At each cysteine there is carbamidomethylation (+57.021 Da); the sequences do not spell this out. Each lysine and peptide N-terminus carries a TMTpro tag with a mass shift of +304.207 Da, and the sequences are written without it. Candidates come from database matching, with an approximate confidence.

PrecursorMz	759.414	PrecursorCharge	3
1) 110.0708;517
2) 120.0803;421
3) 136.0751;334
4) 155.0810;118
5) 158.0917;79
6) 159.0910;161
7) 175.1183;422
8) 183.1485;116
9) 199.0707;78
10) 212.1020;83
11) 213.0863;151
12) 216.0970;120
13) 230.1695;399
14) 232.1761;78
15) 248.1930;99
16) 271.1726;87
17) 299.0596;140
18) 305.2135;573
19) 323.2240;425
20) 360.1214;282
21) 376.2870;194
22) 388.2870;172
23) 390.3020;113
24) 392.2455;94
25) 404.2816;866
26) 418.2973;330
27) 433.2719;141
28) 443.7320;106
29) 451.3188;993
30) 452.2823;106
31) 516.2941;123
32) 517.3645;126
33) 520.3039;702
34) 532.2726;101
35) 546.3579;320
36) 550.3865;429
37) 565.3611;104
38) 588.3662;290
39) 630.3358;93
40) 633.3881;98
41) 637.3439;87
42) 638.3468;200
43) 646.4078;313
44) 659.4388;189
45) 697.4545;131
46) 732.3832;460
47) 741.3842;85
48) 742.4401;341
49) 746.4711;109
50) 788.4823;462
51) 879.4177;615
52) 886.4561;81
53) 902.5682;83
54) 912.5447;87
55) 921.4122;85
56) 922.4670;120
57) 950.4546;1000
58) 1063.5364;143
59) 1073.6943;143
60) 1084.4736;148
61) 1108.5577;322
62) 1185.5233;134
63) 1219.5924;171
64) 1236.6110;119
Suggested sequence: SQPDM[+15.9949]AIMAVNTFVK [firm]
Theoretical neutral mass: 2275.2202 Da; Intensity explained: 38%; Source protein: AP-1 complex subunit beta-1 (Ap1b1, O35643); Position in protein: 79-93; Organism: Mus musculus; Order taken from the database: P3-D4, M8-V10, N11-T12
Assignments:
- 451.32: y(1)
- 550.39: y(2)
- 697.45: y(3)
- 912.54: y(5)
- 392.25: b(1)
- 520.30: b(2)
- 732.38: b(4)
- 879.42: b(5)
- 950.45: b(6)
- 1063.54: b(7)
- 886.46: b(6)-CH4SO
- 360.12: PDM[+15.9949] internal
- 120.08: immonium F
- 305.21: whole tag
Probably co-isolated: VPSPGISFTYCENPMIR, charge 3, m/z 758.05; its peaks: y(1) 175.12, y(4) 516.29, b(3) 588.37, y(5) 630.34, b(5) 742.44

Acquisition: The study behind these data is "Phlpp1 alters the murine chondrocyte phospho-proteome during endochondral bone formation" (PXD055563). The sample was taken from Mus musculus. The peptides result from digestion with trypsin. Instrument used: Orbitrap Fusion Lumos.